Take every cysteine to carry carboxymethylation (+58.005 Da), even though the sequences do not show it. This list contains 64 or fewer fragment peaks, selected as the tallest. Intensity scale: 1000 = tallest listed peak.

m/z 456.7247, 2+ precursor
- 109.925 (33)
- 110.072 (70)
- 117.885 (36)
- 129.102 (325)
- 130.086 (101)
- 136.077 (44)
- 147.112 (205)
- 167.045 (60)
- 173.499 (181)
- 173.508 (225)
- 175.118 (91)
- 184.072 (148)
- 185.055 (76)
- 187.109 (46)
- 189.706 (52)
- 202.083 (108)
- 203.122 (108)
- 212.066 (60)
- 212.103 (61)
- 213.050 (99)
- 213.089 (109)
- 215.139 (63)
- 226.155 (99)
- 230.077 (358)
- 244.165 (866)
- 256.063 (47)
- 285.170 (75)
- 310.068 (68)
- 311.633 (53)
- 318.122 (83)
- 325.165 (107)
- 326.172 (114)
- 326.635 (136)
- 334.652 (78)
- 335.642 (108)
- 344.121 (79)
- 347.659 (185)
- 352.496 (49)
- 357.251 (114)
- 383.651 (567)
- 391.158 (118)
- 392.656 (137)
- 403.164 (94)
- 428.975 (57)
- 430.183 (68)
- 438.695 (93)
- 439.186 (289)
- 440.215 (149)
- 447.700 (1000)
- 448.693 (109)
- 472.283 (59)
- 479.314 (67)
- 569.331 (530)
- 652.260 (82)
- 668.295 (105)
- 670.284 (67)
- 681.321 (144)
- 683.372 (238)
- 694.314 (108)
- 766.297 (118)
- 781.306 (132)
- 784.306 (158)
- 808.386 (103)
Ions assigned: 147.112: y1, 244.165: y2, 357.251: y3, 472.283: y4, 569.331: y5, 285.170: y5^2+, 683.372: y6, 230.077: b2, 344.121: b3, 129.102: y1-18, 130.086: y1-17, 226.155: y2-18, 212.066: b2-18, 213.050: b2-17, 652.260: b6-17, 202.083: a2, 326.172: int. PDI, 440.215: int. NPDI
Candidates, best first:
1. NDNPDIPK - 0.99
Calculated mass: 911.4349 Da; Error: -0.0 ppm; Bond coverage: 6 of 7; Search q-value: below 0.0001; Neutral mass: 911.435 Da; Order not shown by the fragments: N1-D2

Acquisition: The sample was obtained from Sus scrofa. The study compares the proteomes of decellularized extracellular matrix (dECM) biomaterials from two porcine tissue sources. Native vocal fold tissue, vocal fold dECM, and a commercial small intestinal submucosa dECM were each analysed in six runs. Sample conditions: material: vocal fold; treatment: native (not decellularized). Enzyme: trypsin. MS instrument: Orbitrap Fusion.